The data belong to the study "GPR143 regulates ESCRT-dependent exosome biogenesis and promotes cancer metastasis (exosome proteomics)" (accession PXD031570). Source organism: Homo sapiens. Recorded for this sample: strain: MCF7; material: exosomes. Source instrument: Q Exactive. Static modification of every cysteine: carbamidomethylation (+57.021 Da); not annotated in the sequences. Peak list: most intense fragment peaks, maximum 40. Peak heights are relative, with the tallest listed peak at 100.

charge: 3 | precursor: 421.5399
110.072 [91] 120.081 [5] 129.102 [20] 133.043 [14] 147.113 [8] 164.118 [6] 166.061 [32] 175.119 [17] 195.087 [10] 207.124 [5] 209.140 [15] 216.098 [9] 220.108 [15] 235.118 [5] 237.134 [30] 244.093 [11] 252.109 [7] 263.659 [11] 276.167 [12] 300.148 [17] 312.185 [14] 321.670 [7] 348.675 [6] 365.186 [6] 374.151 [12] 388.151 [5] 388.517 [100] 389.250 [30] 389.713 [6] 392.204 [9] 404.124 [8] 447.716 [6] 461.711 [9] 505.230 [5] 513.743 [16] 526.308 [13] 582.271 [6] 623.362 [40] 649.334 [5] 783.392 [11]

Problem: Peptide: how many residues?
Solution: 10 amino acid residues.

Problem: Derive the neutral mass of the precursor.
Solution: 1261.598 Da, the result of (m/z minus 1.00728) times 3.

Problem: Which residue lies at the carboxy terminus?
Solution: Arginine, R.

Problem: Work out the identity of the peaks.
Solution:
ion	m/z
y1	175.119
y2	276.167
y3	389.250
y4	526.308
y4^2	263.659
y5	623.362
y5^2	312.185
y6	783.392
y6^2	392.204
y8^2	513.743
y9^2	582.271
y9^3	388.517
b2	237.134
y7-H2O^2	447.716
y8-NH3^2	505.230
a2	209.140
PH-CO internal	207.124
NE-CO internal	216.098
PH internal	235.118
NE internal	244.093
HN internal	252.109
NEC internal	404.124
Imm-H	110.072
Imm-C(cam)	133.043

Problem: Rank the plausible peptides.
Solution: VHNECPHITR
Est. probability: 0.99